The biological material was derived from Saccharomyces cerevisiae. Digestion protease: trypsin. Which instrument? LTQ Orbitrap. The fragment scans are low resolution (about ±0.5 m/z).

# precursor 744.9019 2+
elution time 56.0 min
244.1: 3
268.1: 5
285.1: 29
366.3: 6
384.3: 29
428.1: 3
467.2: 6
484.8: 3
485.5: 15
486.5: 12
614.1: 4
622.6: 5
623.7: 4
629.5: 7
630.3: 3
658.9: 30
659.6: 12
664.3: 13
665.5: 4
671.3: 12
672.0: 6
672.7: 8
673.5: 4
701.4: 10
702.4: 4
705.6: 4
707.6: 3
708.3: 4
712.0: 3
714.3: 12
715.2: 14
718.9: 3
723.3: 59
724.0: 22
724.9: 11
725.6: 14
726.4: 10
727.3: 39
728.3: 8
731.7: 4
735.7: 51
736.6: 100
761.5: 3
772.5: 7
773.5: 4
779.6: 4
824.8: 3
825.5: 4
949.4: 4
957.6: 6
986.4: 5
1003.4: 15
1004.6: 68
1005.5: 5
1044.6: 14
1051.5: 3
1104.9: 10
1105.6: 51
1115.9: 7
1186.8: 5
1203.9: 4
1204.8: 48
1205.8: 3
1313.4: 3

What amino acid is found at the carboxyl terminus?
That is arginine (R).

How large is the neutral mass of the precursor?
1487.789 Da. Working: subtract the proton mass 1.00728 from the m/z, then multiply by 2.

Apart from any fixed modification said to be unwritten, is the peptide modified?
Yes, list a heavy SILAC label on R12.

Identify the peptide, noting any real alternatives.
1) FHVTPQDIEQLR(+6): 99%

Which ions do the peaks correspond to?
1004.6 -> y8 | 735.7 -> precursor-H2O++ | 1105.6 -> y9 | 1204.8 -> y10 | 384.3 -> b3 | 285.1 -> b2 | 485.5 -> b4 | 664.3 -> y5 | 671.3 -> y11++ | 366.3 -> b3-H2O | 467.2 -> b4-H2O | 1005.5 -> y8 isotope | 1186.8 -> y10-H2O | 779.6 -> y6 | 665.5 -> y5 isotope | 825.5 -> b7 | 761.5 -> y6-H2O | 1205.8 -> y10 isotope

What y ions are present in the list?
y5, y6, y8, y9, y10 and y11.

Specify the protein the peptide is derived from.
5'-3' exoribonuclease 2 (RAT1, Q02792), residues 613 to 624.